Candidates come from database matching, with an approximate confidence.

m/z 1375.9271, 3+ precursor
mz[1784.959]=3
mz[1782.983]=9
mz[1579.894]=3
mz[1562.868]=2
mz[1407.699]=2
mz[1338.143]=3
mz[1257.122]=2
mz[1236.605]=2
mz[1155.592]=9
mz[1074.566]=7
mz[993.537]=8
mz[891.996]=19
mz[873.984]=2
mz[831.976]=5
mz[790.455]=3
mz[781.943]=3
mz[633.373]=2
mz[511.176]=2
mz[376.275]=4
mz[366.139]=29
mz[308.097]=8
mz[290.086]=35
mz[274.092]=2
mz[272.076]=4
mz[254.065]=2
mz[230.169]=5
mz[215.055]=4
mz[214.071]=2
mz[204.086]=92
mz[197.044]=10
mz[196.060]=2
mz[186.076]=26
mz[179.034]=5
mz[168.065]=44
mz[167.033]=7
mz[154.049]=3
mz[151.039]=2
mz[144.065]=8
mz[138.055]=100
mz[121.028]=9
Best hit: [TMT6plex]-FN[Glycan:HexNAc4Hex5NeuGc3]LTEIQEK[TMT6plex] via the M+2 peak, strong
Share of listed intensity explained: 84% | Backbone bonds with an ion: 2 of 8 | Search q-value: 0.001 | Measured neutral mass: 4124.759 Da (M+2 peak)
Explained peaks:
138.055: HexNAc fragment
144.065: HexNAc fragment
168.065: HexNAc-2H2O
186.076: HexNAc-H2O
204.086: HexNAc
230.169: intact tag
290.086: NeuGc-H2O
308.097: NeuGc
366.139: HexHexNAc
376.275: y1+
633.373: y3+
790.455: Y0++
891.996: Y1++
993.537: Y2++
1074.566: Y3++
1155.592: Y4++
1236.605: Y5++
1579.894: Y0+
1782.983: Y1+

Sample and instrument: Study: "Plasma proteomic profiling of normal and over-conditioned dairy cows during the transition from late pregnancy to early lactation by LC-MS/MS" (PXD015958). The sample under study is from Bos taurus. The proteins underwent trypsin digestion. Measured on Q Exactive Plus.